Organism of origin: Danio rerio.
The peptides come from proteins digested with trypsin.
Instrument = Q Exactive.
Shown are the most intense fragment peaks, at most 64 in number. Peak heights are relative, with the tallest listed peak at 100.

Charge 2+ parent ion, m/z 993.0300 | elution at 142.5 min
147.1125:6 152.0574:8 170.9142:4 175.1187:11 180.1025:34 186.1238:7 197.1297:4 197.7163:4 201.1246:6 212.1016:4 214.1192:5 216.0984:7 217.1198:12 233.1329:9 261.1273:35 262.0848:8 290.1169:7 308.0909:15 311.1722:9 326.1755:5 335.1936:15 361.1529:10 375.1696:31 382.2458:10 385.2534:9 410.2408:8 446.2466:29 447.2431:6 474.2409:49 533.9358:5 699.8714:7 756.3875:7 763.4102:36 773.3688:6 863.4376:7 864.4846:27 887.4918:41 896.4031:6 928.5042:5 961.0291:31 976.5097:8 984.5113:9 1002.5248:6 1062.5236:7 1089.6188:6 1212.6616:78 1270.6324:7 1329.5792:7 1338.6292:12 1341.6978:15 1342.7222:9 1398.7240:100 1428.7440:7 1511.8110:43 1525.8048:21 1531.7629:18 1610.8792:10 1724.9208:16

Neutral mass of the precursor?
The expression (m/z − 1.00728) × 2 evaluates to 1984.045 Da.

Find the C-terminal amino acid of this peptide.
K, lysine.

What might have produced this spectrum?
1. IM[Oxidation]NVIGEPIDERGPISTK	very likely

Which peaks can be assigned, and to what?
[(147.1125, "y(1)"), (186.1238, "internal-NV-CO"), (197.1297, "b(2)-CH4SO"), (201.1246, "internal-IS"), (214.1192, "internal-NV"), (233.1329, "a(2)"), (261.1273, "b(2)"), (262.0848, "internal-M[Oxidation]N"), (311.1722, "b(3)-CH4SO"), (335.1936, "y(3)"), (361.1529, "internal-M[Oxidation]NV"), (375.1696, "b(3)"), (410.2408, "b(4)-CH4SO"), (446.2466, "a(4)"), (474.2409, "b(4)"), (699.8714, "y(13)++"), (887.4918, "y(8)"), (961.0291, "parent-CH4SO++"), (984.5113, "parent-NH3++"), (1002.5248, "y(9)"), (1212.6616, "y(11)"), (1341.6978, "y(12)"), (1398.7240, "y(13)"), (1511.8110, "y(14)"), (1610.8792, "y(15)"), (1724.9208, "y(16)")]

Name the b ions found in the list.
b2, b3 and b4.